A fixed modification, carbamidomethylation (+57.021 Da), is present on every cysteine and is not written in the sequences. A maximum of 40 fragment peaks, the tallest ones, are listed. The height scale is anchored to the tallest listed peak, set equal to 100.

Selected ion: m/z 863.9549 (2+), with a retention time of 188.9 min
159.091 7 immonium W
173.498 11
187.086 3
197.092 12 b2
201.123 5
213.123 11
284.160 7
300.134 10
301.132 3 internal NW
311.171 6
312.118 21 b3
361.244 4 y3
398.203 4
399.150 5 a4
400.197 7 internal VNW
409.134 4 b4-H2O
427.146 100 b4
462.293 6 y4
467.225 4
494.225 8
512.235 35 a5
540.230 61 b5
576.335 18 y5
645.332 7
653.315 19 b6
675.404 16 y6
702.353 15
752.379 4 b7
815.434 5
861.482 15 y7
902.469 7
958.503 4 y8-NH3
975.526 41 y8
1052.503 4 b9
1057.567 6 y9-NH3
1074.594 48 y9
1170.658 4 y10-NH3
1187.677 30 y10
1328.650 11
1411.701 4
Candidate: VN[Ammonia-loss]DDIIVNWVNTTLK (75%) or anything else (25%)

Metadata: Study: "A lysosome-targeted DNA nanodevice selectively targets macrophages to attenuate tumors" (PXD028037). The sample material stems from Mus musculus. The protease here was trypsin. Which instrument and fragmentation? Orbitrap Fusion Lumos and HCD.